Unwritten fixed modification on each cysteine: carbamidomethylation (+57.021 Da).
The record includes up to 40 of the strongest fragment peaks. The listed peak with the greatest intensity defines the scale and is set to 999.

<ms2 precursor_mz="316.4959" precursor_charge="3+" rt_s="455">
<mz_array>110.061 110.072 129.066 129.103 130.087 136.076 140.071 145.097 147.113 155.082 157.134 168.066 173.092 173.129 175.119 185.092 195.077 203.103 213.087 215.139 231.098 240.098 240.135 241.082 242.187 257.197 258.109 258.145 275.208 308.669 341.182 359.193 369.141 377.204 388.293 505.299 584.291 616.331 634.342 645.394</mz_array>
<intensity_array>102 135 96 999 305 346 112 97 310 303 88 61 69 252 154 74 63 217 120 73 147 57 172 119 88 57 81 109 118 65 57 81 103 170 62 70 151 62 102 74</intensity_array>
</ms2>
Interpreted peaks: 110.07 (immonium H) | 136.08 (immonium Y) | 173.13 (a2) | 175.12 (y1) | 584.29 (y5)
First choice: TVYGNHTR (prob. 65%)
Neutral mass: 946.466 Da

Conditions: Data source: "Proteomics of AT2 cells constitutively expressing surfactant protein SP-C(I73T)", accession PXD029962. The sample analysed here came from Mus musculus. Sample conditions: strain: C57BL/6J; material: isolated lung alveolar type 2 cells; genotype: Sftpc I73T knock-in with Emc3 deletion in AT2 cells (I73T/CreERT;Emc3 flox/flox). Protease: trypsin. MS2 spectra: HCD, acquired on Q Exactive HF.